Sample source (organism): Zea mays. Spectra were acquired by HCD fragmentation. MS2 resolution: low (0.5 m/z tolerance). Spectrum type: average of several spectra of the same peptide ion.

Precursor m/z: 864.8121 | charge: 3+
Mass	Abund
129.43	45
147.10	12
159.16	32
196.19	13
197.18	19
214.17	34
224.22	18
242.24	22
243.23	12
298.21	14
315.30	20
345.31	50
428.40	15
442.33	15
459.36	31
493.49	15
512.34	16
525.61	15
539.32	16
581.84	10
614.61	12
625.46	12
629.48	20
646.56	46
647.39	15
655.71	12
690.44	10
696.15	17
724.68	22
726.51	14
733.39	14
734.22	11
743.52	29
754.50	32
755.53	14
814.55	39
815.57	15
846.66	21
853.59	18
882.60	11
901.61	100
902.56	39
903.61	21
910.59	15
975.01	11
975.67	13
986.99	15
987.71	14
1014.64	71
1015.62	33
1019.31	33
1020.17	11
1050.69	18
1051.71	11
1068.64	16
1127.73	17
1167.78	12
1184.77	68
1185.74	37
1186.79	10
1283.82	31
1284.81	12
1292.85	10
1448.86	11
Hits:
#1 QLWKPPIGM[+15.9949]LEVGILSANGLNPTK | 0.99
Modified residues: oxidation on M9; Chemical formula: C118H194N30O33S; Share of listed intensity explained: 69%; Order taken from the database: Q1-L2, P5-E11, G19-L20, P22-T23
Peaks accounted for: {"147.10": "y1", "159.16": "W immonium", "214.17": "a2", "224.22": "b2-H2O", "242.24": "b2", "315.30": "y6 2+", "345.31": "y3", "428.40": "b3", "442.33": "y4-NH3", "459.36": "y4", "539.32": "b4-NH3", "625.46": "a5", "629.48": "y6", "655.71": "b11 2+", "696.15": "b12-H2O 2+", "724.68": "b13-H2O 2+", "726.51": "y7-NH3", "743.52": "y7", "754.50": "y15-H2O 2+", "814.55": "y8", "815.57": "y8 isotope", "846.66": "b15 2+ or b7-NH3", "901.61": "y9", "902.56": "y9 isotope", "1014.64": "y10", "1015.62": "y10 isotope", "1019.31": "y20 2+", "1050.69": "b9-NH3", "1051.71": "b9-NH3 isotope", "1127.73": "y11", "1184.77": "y12", "1185.74": "y12 isotope", "1283.82": "y13", "1284.81": "y13 isotope", "1292.85": "b11-NH3", "1448.86": "b13-NH3"}